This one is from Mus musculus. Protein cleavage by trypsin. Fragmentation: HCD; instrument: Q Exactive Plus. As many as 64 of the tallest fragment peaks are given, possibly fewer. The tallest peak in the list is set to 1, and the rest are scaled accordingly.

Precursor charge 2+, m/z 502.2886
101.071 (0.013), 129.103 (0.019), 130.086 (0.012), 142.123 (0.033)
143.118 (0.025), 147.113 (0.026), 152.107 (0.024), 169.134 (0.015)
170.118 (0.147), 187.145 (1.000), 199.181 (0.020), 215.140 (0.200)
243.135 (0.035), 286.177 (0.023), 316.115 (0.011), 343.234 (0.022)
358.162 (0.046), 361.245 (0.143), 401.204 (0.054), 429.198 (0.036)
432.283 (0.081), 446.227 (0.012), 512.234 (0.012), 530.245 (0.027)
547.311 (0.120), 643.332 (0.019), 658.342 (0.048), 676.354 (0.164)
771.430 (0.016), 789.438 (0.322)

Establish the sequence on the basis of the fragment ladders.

The precursor has m/z 502.2886 and charge 2+, which gives a neutral mass of 1002.563 Da.

With water plus a proton (19.018) as the starting point, the y ladder from the C-terminus reads:
y1 147.113: +128.095 = K
y? 361.245: +214.132 = possibly L/I + T (order not shown)
y? 432.283: +71.038 = A
y? 547.311: +115.028 = D
y? 676.354: +129.043 = E
y? 789.438: +113.084 = L/I
From the last y ion up to MH+: 214.13 = possibly L/I + T (order not shown)

With a proton (1.007) as the starting point, the b ladder from the N-terminus reads:
b2 215.140: +214.133 = possibly L/I + T (order not shown)
b? 643.332: +428.192 = unidentified residues
Step from the last b ion to MH+ less water: 342.23 = unidentified residues

So far the sequence reads {214.133}LEDA{214.132}K, with masses in place of the unread parts. I and L are not distinguished.

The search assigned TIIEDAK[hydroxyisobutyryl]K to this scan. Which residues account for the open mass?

214.133: TI, 214.132 by calculation
214.132: K[hydroxyisobutyryl], 214.132 by calculation
Its calculated mass is 1002.560 Da, and the precursor gives 1002.563.

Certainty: probable, 90%
Ion assignments:
147.113	y(1)
361.245	y(2)
432.283	y(3)
547.311	y(4)
676.354	y(5)
789.438	y(6)
215.140	b(2)
643.332	b(6)
129.103	y(1)-H2O
130.086	y(1)-NH3
343.234	y(2)-H2O
658.342	y(5)-H2O
771.430	y(6)-H2O
187.145	a(2)
243.135	int IE
286.177	int AK[hydroxyisobutyryl]
316.115	int EDA
358.162	int IED
401.204	int DAK[hydroxyisobutyryl]
429.198	int IEDA
530.245	int EDAK[hydroxyisobutyryl]